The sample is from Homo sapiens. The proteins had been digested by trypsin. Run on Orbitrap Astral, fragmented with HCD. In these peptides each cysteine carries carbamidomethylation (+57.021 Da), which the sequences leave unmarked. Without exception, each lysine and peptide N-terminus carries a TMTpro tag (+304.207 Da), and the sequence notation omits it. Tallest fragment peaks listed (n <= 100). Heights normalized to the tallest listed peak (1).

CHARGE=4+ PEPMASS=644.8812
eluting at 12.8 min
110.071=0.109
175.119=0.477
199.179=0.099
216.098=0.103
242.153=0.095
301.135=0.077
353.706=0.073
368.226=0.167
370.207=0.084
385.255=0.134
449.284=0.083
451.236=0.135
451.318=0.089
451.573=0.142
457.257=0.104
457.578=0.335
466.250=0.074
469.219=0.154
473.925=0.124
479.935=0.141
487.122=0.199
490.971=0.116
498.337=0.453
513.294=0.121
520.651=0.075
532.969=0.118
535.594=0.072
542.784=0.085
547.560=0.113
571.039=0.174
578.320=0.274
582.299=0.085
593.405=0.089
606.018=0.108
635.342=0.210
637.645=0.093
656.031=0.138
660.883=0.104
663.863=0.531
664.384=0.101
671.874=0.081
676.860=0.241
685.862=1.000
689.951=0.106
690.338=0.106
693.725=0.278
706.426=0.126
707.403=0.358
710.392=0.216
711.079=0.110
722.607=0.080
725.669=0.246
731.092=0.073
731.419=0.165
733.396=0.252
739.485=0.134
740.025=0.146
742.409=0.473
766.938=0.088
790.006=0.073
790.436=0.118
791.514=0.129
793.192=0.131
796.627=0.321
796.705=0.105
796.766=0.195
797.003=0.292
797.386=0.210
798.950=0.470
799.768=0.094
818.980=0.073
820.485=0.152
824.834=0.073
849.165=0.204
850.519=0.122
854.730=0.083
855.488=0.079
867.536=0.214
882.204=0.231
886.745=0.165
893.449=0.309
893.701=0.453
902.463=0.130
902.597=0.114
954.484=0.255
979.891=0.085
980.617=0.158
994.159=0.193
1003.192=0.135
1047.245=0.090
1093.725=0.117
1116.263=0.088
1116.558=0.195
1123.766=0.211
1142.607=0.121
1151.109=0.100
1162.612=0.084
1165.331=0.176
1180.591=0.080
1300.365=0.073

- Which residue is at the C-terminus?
  R = arginine.

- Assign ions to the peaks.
  y1 +R 175.119
y3 +PL 385.255
y4 +L 498.337
y6 +QL 739.485
y7 +Q 867.536
y8 +L 980.617
y9 +I 1093.725
b2(2+) +CK 449.284
b4(2+) +EE 578.320
b5(2+) +N 635.342
b6(2+) +T 685.862
b7(2+) +I 742.409
b8(2+) +I 798.950
b9(2+) +L 855.488
y3-17 368.226
y7-17 850.519
b6-18(2+) 676.860
b7-18(2+) 733.396
b8-17(2+) 790.436
internal-LQQ 370.207

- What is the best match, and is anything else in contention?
  CKEENTIILQQLLPLR (99%)